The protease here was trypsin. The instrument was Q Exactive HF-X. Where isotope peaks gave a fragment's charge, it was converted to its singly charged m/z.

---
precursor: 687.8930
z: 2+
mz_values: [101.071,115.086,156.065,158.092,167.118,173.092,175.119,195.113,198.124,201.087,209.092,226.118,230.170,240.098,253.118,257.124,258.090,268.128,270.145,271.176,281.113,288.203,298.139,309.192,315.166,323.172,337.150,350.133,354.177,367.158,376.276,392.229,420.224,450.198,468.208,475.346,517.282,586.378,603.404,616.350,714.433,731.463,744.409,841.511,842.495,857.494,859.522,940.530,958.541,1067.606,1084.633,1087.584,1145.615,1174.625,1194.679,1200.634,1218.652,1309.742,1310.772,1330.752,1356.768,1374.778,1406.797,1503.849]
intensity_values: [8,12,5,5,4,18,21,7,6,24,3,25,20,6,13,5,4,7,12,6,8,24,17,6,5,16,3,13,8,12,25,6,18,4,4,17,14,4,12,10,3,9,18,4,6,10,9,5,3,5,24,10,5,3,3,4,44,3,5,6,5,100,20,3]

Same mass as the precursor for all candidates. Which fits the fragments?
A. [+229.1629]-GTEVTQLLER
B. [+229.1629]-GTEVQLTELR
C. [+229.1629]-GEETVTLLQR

B, namely [+229.1629]-GTEVQLTELR.

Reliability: secure
Annotated peaks:
101.071 → immonium Q
158.092 → y1-NH3
175.119 → y1
230.170 → intact tag
271.176 → y2-NH3
288.203 → y2
517.282 → b3
616.350 → b4
744.409 → b5
857.494 → b6
940.530 → b7-H2O
958.541 → b7
1087.584 → b8
1374.778 → precursor